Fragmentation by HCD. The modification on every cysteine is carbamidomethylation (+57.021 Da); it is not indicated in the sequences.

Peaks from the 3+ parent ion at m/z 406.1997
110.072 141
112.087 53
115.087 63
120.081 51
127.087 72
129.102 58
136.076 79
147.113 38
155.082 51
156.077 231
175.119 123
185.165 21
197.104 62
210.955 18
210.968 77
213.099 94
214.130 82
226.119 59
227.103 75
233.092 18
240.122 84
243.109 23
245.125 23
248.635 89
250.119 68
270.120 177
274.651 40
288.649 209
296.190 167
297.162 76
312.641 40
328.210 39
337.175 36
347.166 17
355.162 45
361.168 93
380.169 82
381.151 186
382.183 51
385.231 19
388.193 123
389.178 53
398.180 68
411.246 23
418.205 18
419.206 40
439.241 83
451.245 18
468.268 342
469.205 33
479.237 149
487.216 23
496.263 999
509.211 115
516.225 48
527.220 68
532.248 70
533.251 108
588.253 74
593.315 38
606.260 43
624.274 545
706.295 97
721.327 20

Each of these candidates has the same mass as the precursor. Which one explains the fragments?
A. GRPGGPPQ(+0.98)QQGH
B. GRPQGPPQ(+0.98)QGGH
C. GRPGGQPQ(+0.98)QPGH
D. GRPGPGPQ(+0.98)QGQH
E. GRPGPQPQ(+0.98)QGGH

B.

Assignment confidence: 0.98
Assigned peaks:
156.08 y1
213.10 y2
270.12 y3
398.18 y4
527.22 y5
624.27 y6
312.64 y6++
721.33 y7
361.17 y7++
214.13 b2
439.24 b4
496.26 b5
248.64 b5++
593.32 b6
297.16 b6++
380.17 y4-H2O
381.15 y4-NH3
197.10 b2-NH3
479.24 b5-NH3
240.12 b5-NH3++
288.65 b6-NH3++
337.18 b7-NH3++
411.25 a4
468.27 a5
127.09 GP-CO internal
155.08 GP internal
226.12 PQ internal
227.10 PQ(+0.98) internal
243.11 QGG internal
355.16 PQ(+0.98)Q internal
469.21 PQ(+0.98)QGG internal
110.07 imm(H)
112.09 imm(R-NH3)